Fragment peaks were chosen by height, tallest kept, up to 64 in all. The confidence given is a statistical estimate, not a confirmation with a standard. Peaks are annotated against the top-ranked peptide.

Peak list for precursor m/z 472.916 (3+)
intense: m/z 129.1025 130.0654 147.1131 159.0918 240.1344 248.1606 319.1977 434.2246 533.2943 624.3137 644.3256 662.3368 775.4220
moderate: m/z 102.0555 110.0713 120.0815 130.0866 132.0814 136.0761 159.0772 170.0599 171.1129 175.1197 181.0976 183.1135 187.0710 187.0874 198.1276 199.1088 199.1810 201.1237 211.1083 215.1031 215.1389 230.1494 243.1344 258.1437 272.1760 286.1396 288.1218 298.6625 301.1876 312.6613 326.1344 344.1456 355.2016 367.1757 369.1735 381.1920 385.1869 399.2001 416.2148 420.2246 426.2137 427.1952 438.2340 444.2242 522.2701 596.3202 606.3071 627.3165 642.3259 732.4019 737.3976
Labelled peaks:
147.1131 y1+ +K
248.1606 y2+ +T
319.1977 y3+ +A
434.2246 y4+ +D
533.2943 y5+ +V
662.3368 y6+ +E
775.4220 y7+ +L
258.1437 b2+ +EK
355.2016 b3+ +P
642.3259 b5+ +TW
129.1025 y1-H2O+
130.0866 y1-NH3+
301.1876 y3-H2O+
416.2148 y4-H2O+
644.3256 y6-H2O+
240.1344 b2-H2O+
438.2340 b4-H2O+
624.3137 b5-H2O+
312.6613 b5-H2O++
737.3976 b6-H2O+
102.0555 a1+
230.1494 a2+
159.0772 int DA-CO
171.1129 int PT-CO
181.0976 int PT-H2O
187.0710 int DA
199.1088 int PT
215.1031 int VD
215.1389 int LE-CO
243.1344 int LE
286.1396 int VDA
288.1218 int DAT
326.1344 int EVD-H2O
344.1456 int EVD
367.1757 int PTW-H2O
385.1869 int PTW
627.3165 int PTWLE
159.0918 imm. W
Best match: EKPTWLEVDATK (prob. 99%)
Modified residues: none | Chemical formula: C64H101N15O21 | Explained intensity: 76% | Backbone bonds with an ion: 9 of 11 | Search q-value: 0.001 | Measured neutral mass: 1415.726 Da

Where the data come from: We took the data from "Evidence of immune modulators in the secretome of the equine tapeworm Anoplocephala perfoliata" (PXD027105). Adult equine tapeworms were maintained in vitro and their secretome was fractionated by size exclusion chromatography into extracellular vesicles (EVs) and EV-depleted excretory-secretory products (ESP). Proteomics profiled whole EVs, trypsin-shaved EV surface proteins and EV-depleted ESP to identify putative immune modulators, searched against a new de novo transcriptome. The sample: organism: Anoplocephala perfoliata; material: excretory-secretory products (culture supernatant of adult worms); medium: supplemented DMEM; time: 5 h in vitro maintenance. Proteins were subjected to digestion with trypsin. The instrument used was Q Exactive HF.